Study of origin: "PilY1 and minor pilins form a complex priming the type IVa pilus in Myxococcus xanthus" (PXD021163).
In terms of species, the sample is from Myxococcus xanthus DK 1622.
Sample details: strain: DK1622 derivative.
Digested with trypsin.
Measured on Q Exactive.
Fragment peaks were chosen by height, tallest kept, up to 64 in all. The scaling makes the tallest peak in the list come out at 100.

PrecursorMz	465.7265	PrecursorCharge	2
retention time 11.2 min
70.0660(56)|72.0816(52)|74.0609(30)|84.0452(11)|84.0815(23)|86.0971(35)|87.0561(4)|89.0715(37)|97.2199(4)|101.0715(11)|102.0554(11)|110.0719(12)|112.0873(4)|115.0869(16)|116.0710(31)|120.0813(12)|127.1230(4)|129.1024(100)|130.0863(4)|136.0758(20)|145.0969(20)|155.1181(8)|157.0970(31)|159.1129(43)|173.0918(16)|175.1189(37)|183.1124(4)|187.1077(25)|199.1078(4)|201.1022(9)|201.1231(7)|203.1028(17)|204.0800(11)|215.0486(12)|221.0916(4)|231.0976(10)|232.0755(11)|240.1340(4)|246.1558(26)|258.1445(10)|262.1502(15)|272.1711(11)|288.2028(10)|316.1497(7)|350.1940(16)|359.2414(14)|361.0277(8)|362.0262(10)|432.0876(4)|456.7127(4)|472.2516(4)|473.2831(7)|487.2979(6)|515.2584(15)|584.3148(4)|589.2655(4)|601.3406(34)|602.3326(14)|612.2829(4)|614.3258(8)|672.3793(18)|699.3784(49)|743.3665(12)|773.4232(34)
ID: AC[Carbamidomethyl]PENALR
Confidence: 99%
Molecular formula: C37H63N13O13S
Share of listed intensity explained: 27%
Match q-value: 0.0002
Source protein: Acyltransferase (MXAN_4028, Q1D566)
Location: 425-432
Species: Myxococcus xanthus
Residues whose order the peaks leave open: A1-C2
Assignments:
70.0660(56) immonium P|72.0816(52) none|74.0609(30) none|84.0452(11) immonium E-H2O|84.0815(23) none|86.0971(35) immonium L/I|87.0561(4) immonium N|89.0715(37) none|97.2199(4) none|101.0715(11) none|102.0554(11) immonium E|110.0719(12) none|112.0873(4) immonium R-NH3|115.0869(16) none|116.0710(31) none|120.0813(12) none|127.1230(4) none|129.1024(100) none|130.0863(4) none|136.0758(20) none|145.0969(20) none|155.1181(8) none|157.0970(31) none|159.1129(43) none|173.0918(16) none|175.1189(37) y1|183.1124(4) none|187.1077(25) none|199.1078(4) none|201.1022(9) none|201.1231(7) none|203.1028(17) none|204.0800(11) a2|215.0486(12) none|221.0916(4) none|231.0976(10) none|232.0755(11) b2|240.1340(4) none|246.1558(26) none|258.1445(10) none|262.1502(15) none|272.1711(11) none|288.2028(10) y2|316.1497(7) none|350.1940(16) y6++|359.2414(14) y3|361.0277(8) none|362.0262(10) none|432.0876(4) none|456.7127(4) none|472.2516(4) none|473.2831(7) y4|487.2979(6) none|515.2584(15) none|584.3148(4) y5-H2O|589.2655(4) none|601.3406(34) none|602.3326(14) y5|612.2829(4) none|614.3258(8) none|672.3793(18) none|699.3784(49) y6|743.3665(12) none|773.4232(34) none